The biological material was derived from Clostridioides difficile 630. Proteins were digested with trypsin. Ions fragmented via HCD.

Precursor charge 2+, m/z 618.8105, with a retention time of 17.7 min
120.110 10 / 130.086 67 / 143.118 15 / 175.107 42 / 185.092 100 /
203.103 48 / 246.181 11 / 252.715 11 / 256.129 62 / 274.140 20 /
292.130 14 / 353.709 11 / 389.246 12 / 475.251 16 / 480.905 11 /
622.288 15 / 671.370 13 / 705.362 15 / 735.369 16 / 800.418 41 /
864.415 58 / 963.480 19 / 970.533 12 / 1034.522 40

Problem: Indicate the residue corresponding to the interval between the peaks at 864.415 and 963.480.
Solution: Between the peaks lies a gap of 99.065, matching valine (V), for which the residue mass is 99.068.

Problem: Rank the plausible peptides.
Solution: TTAVEIM[Oxidation]NDVK
Estimated confidence: confident, 99%

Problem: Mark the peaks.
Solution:
130.086  y1-NH3
175.107  a2
185.092  b2-H2O
203.103  b2
246.181  y2
256.129  b3-H2O
274.140  b3
475.251  y4
622.288  y5
671.370  y6-CH4SO
735.369  y6
800.418  y7-CH4SO
864.415  y7
963.480  y8
1034.522  y9